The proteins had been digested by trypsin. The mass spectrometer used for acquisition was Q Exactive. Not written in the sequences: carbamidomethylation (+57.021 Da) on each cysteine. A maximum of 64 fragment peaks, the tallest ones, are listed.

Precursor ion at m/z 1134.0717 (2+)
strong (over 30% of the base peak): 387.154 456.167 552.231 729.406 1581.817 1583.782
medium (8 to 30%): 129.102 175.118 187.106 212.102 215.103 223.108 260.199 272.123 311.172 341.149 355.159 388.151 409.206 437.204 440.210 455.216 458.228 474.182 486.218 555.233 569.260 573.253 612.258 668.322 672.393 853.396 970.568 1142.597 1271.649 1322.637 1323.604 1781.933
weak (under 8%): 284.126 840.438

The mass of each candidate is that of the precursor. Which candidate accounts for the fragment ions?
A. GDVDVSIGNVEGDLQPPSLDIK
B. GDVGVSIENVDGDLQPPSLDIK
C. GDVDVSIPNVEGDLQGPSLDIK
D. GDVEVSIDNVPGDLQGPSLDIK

The answer is C. For the b and y ions, the match counts are 8 for A, 3 for B, 12 for C and 6 for D.

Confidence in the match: confident
Matched peaks:
260.199	y2
672.393	y6
729.406	y7
970.568	y9
1142.597	y11
1271.649	y12
1581.817	y15
1781.933	y17
272.123	b3
387.154	b4
486.218	b5
573.253	b6
129.102	y1-H2O
840.438	y8-NH3
555.233	b6-H2O
668.322	b7-H2O
458.228	a5
187.106	int. VS
212.102	int. PN
215.103	int. DV
311.172	int. PNV